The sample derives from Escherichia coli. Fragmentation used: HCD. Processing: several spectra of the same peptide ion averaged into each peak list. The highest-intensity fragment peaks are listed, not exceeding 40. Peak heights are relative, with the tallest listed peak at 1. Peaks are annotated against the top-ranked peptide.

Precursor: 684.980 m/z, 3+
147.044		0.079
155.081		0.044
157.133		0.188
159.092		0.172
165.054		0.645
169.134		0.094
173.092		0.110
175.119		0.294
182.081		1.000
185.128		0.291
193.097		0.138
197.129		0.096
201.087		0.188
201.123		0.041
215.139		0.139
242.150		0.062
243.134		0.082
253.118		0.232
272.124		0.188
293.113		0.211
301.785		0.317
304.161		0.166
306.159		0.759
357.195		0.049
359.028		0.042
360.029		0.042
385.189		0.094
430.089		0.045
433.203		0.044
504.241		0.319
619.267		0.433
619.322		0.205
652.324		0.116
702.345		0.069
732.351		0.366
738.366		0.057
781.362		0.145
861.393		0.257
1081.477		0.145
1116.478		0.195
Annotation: y1 = 175.12 | y2 = 304.16 | y3 = 433.20 | y4 = 504.24 | y5 = 619.27 | y6 = 732.35 | y7 = 861.39 | y9 = 1081.48 | b4 = 385.19 | a4 = 357.20
Interpretation: MGPVMLDVEGYELDAEER
Estimated probability: 99%
Modified residues: none
Formula: C87H137N21O32S2
Monoisotopic mass: 2051.9180 Da
Explained intensity: 27%
Protein's organism: Escherichia coli
Residues the ladder does not order: M1-V4, M5-E9, G10-Y11